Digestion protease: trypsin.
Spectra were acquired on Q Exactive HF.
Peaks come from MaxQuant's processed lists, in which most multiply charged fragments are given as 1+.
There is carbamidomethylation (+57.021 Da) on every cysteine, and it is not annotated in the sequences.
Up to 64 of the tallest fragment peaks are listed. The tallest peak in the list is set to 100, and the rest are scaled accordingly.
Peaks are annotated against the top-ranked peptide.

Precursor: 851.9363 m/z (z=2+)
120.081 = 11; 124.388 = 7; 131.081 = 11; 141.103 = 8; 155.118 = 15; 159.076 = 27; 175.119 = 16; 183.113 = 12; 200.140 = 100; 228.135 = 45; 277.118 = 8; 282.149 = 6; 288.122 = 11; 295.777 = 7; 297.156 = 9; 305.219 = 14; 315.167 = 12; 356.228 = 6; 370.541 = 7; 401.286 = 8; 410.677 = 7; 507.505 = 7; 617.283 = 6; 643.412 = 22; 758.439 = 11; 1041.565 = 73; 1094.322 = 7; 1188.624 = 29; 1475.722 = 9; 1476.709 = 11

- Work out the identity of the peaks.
  120.081 F immonium | 131.081 SA-CO internal | 159.076 SA internal | 175.119 y1 | 200.140 a2 | 228.135 b2 | 277.118 EF internal | 297.156 b3-H2O | 315.167 b3 | 401.286 y3 | 643.412 y5 | 758.439 y6 | 1041.565 y9 | 1188.624 y10 | 1475.722 y13

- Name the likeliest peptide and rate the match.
  NISAEFPADDLELLR
Match confidence: 0.99

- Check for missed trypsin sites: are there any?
  Count: 0.

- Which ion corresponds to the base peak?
  m/z 200.140 represents a2, namely the first 2 residues (NI), charge 1+, minus CO.

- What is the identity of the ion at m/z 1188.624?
  It is y10 at m/z 1188.624: the last 10 residues (FPADDLELLR), charge 1+.